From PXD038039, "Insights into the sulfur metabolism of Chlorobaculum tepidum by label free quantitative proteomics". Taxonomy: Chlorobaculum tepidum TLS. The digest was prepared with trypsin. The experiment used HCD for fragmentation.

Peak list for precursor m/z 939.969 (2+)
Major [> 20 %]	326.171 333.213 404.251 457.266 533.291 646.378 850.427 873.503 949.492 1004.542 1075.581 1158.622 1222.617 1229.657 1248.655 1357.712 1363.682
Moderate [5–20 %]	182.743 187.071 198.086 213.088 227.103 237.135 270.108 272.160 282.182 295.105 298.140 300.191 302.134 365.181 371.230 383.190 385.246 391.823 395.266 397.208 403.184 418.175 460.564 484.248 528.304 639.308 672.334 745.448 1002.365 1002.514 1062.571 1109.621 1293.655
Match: LGEGTGAAM(+15.99)AMQVIEASVK (very high, 99%)
Modified residues: oxidation on M9
Formula: C78H135N21O28S2
Share of listed intensity explained: 37%
Bond coverage: 10 of 18
Protein match: Nicotinate-nucleotide--dimethylbenzimidazole phosphoribosyltransferase (cobT, Q8KDU8)
Residues: 317-335
Organism: Chlorobaculum tepidum
Measured neutral mass: 1877.923 Da
Order taken from the database: L1-A7, S17-K19
Identified fragments: 272.160: a3, 333.213: y3, 404.251: y4, 533.291: y5, 639.308: b8-H2O, 646.378: y6, 745.448: y7, 873.503: y8, 1004.542: y9, 1075.581: y10, 1158.622: y11-CH4SO, 1222.617: y11, 1229.657: y12-CH4SO, 1293.655: y12, 1357.712: y14-CH4SO